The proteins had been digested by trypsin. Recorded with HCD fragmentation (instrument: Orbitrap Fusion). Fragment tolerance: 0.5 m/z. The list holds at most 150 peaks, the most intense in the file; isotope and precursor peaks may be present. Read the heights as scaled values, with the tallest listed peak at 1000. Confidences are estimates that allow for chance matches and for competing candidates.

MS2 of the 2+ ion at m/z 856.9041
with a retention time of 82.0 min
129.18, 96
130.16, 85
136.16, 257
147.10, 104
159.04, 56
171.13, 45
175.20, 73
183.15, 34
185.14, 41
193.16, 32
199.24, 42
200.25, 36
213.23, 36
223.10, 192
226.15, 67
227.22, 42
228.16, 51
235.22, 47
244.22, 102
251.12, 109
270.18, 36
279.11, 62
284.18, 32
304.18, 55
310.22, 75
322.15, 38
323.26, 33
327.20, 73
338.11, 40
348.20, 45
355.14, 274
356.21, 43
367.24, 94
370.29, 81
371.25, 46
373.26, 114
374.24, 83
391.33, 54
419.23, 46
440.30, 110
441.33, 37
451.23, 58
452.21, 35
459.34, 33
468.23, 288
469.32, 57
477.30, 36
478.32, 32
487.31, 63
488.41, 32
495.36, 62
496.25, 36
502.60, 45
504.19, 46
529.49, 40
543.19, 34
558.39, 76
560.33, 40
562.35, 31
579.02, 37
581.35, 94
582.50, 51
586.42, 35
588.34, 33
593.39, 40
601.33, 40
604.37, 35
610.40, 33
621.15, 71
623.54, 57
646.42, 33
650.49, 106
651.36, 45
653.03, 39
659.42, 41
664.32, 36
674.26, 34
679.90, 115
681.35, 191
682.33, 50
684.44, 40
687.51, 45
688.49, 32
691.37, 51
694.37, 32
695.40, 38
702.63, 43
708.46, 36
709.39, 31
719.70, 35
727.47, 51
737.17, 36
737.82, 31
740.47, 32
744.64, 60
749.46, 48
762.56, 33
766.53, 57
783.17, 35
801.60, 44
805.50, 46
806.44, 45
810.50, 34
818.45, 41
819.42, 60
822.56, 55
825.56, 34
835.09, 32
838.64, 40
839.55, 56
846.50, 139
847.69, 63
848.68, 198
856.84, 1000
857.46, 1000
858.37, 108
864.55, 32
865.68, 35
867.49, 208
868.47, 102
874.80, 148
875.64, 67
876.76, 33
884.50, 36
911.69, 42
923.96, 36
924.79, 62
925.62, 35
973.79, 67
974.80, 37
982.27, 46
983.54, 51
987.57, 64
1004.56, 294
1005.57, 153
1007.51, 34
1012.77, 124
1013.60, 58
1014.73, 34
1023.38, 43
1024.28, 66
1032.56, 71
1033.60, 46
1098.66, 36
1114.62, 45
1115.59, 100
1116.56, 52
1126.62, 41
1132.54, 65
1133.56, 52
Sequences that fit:
  [-17.0265]-QNELLQHWGEQGYK 99%
Elemental formula: C77H109N21O24
Calculated monoisotopic mass: 1711.7954 Da
Mass error: -1.0 ppm
Bonds covered: 11 of 13
Assigned peaks:
* 129.18 = y(1)-H2O
* 136.16 = immonium Y
* 147.10 = y(1)
* 159.04 = immonium W
* 226.15 = b(2)
* 310.22 = y(2)
* 327.20 = a(3)
* 338.11 = b(3)-NH3
* 355.14 = b(3)
* 356.21 = b(3) iso1
* 367.24 = y(3)
* 451.23 = b(4)-NH3
* 468.23 = b(4)
* 469.32 = b(4) iso1
* 477.30 = y(4)-H2O
* 495.36 = y(4)
* 581.35 = b(5)
* 664.32 = y(6)-NH3
* 679.90 = y(11)++
* 681.35 = y(6)
* 682.33 = y(6) iso1
* 691.37 = b(6)-H2O
* 709.39 = b(6)
* 846.50 = b(7)
* 847.69 = b(7) iso1
* 867.49 = y(7)
* 868.47 = y(7) iso1
* 1004.56 = y(8)
* 1005.57 = y(8) iso1
* 1032.56 = b(8)
* 1033.60 = b(8) iso1
* 1132.54 = y(9)
* 1133.56 = y(9) iso1